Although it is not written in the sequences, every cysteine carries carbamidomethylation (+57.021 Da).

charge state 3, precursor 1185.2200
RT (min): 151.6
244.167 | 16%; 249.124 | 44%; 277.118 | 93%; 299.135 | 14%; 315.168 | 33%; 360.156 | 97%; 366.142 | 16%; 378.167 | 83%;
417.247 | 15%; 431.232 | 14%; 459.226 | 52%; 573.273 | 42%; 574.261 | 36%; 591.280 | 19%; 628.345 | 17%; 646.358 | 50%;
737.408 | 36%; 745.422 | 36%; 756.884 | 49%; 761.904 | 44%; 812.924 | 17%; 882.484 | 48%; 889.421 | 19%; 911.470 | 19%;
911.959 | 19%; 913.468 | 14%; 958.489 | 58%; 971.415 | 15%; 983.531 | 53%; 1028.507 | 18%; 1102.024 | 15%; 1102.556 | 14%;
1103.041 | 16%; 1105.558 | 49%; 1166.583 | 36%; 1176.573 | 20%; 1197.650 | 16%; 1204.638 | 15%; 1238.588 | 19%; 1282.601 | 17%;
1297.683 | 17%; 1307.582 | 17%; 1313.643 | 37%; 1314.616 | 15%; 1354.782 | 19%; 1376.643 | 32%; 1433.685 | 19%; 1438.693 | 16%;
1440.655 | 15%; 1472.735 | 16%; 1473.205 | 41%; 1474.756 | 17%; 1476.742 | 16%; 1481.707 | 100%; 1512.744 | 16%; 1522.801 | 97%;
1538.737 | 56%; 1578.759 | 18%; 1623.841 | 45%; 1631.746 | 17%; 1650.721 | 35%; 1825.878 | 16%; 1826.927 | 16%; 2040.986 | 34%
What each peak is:
mz,ion
417.247,y3 +LER
646.358,y5 +TQ
745.422,y6 +V
882.484,y7 +H
983.531,y8 +T
1297.683,y11 +TNV
1522.801,y13 +PQ
761.904,y13^2+
1623.841,y14 +T
1825.878,y16 +SD
913.468,y16^2+
1028.507,y18^2+ +TE
1102.024,y19^2+ +F
1238.588,y21^2+ +SW
1481.707,y26^2+
1538.737,y27^2+ +N
277.118,b2 +FE
378.167,b3 +T
591.280,b5 +VN
889.421,b8 +PNS
628.345,y5-H2O
315.168,y5-NH3^2+
1473.205,y26-NH3^2+
360.156,b3-H2O
459.226,b4-H2O
573.273,b5-H2O
574.261,b5-NH3
249.124,a2
299.135,int PNS
Best hit: FETVNPNSTSSWFTESDTPQTNVTHVTQLER as its M+1 isotope
P(correct): 0.90
Modifications: none
Elemental formula: C153H230N42O56
Backbone bonds with an ion: 17 of 30
Observed mass: 3552.638 Da (M+1 peak)

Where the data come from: The sample was obtained from Homo sapiens. Conditions of this sample: strain: OVISE; material: cultured cells; genotype: ARID1A mutant with tet-inducible wild-type ARID1A; treatment: doxycycline (ARID1A induction); dose: 1 µg/ml; time: 96 h; medium: RPMI 1640 with 10% fetal calf serum. For digestion, trypsin was used. Fragmentation technique: HCD.